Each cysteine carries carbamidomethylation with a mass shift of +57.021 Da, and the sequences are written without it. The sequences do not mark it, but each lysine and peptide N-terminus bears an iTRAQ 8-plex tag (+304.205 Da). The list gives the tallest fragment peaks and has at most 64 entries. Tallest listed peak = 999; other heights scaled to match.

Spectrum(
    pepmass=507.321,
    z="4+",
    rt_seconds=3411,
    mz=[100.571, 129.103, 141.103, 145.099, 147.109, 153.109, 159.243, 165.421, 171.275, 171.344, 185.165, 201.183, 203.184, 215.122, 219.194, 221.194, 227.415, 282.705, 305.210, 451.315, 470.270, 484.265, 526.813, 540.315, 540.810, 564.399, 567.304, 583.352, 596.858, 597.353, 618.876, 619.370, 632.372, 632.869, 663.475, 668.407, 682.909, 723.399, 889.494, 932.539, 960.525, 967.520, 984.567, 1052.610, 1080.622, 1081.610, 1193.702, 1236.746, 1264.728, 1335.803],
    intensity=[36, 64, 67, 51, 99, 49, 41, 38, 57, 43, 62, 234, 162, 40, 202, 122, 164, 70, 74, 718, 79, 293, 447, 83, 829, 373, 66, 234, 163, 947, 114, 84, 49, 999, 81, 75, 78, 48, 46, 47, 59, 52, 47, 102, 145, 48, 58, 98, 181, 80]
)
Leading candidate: FDRPFLIAVVLK
Confidence: 99%
Lower-ranked matches: n/a
PTMs: only the fixed ones
Protein match: Serpin domain-containing protein (LOC102174166, A0A452EWZ3)
Protein positions: 472-483
Precursor neutral mass: 2025.255 Da
Order taken from the database: F1-D2, P4-F5
Fragment matches: {"y2^2": 282.705, "intact tag": 305.210, "y1": 451.315, "b5^2": 484.265, "b6^2": 540.810, "y2": 564.399, "b2": 567.304, "b7^2": 597.353, "b8^2": 632.869, "y3": 663.475, "b3": 723.399, "b5": 967.520, "a6": 1052.610, "b6": 1080.622, "b7": 1193.702, "b8": 1264.728}

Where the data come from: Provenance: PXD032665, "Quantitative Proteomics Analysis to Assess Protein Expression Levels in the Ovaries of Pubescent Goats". The origin of the sample is Capra hircus. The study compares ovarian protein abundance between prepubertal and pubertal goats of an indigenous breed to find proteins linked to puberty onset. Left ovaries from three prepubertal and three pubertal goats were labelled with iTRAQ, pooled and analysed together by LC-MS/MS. Conditions of this sample: strain: Anhui white goat; material: ovary; itraq mix: prepubertal and pubertal ovaries. Proteins were cut into peptides with trypsin. Instrument of acquisition: Q Exactive HF.